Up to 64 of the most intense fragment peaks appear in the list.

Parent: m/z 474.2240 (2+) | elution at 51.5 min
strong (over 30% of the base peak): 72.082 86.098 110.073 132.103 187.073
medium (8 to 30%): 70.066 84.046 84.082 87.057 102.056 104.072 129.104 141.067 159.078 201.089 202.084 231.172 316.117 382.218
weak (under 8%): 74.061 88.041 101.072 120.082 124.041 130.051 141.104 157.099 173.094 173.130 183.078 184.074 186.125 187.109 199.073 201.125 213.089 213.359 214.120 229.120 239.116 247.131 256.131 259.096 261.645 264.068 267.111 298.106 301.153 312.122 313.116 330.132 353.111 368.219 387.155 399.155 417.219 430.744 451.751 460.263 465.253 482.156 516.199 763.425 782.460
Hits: {"GEEAESNVL": "near certain, 99%"}
Modified residues: none
Formula: C38H62N10O18
Monoisotopic mass: 946.4244 Da
Precursor error: +9.6 ppm
Matched intensity: 63%
Backbone bonds with an ion: 6 of 8
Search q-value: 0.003
Observed mass: 946.433 Da
Fragment annotation: y1 132.103; y2 231.172; b2 187.073; b3 316.117; b4 387.155; b5 516.199; b3-H2O 298.106; a2 159.078; int EA-CO 173.094; int EA-H2O 183.078; int SN-H2O 184.074; int NV-CO 186.125; int EA 201.089; int SN 202.084; int NV 214.120; int EE 259.096; int SNV 301.153; int EEA-H2O 312.122; int EEA 330.132; imm. V 72.082; imm. E-H2O 84.046; imm. L/I 86.098; imm. N 87.057; imm. E 102.056

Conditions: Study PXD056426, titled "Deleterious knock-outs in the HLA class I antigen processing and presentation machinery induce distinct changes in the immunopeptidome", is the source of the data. Origin (species): Homo sapiens. Conditions of this sample: strain: HAP1; material: cultured cells; extract: HLA class I immunopeptides (W6/32 immunoprecipitation). The peptides were measured without protease digestion. Acquisition details: instrument Q Exactive HF, fragmentation HCD.